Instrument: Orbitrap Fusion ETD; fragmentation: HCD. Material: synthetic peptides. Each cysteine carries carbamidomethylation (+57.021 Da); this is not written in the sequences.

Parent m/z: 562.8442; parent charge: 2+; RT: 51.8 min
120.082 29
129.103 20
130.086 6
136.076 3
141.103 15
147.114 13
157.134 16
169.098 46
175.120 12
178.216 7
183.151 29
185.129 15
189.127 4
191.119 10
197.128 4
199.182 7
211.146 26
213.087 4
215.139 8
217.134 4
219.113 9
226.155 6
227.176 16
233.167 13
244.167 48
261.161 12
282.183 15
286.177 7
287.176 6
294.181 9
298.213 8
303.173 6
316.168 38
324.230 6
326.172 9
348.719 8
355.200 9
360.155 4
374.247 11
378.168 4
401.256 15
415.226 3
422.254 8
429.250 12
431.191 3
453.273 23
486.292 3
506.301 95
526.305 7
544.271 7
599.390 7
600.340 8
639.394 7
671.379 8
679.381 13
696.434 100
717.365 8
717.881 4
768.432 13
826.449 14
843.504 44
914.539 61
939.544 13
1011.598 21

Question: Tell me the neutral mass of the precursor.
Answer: The m/z less the proton mass (1.00728), all multiplied by 2, is 1123.674 Da.

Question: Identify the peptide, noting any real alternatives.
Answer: LPAFPLLEPK
Chance of being right: 99%

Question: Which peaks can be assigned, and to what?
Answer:
- 147.114: y1+
- 244.167: y2+
- 486.292: y4+
- 696.434: y6+
- 348.719: y6++
- 843.504: y7+
- 422.254: y7++
- 914.539: y8+
- 1011.598: y9+
- 506.301: y9++
- 211.146: b2+
- 282.183: b3+
- 429.250: b4+
- 526.305: b5+
- 639.394: b6+
- 129.103: y1-H2O+
- 130.086: y1-NH3+
- 226.155: y2-H2O+
- 355.200: y3-H2O+
- 183.151: a2+
- 401.256: a4+
- 141.103: int. PA-CO
- 169.098: int. PA
- 191.119: int. AF-CO
- 199.182: int. LL-CO
- 219.113: int. AF
- 227.176: int. LL
- 316.168: int. PAF
- 324.230: int. PLL
- 453.273: int. PLLE
- 120.082: immonium F

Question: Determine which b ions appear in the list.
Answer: b2, b3, b4, b5 and b6.

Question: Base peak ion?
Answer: Ion: y6+. m/z: 696.434. Corresponds to the last 6 residues (PLLEPK), charge 1+.

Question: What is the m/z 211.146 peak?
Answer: At m/z 211.146 the ion is b2+, which denotes the first 2 residues (LP), charge 1+.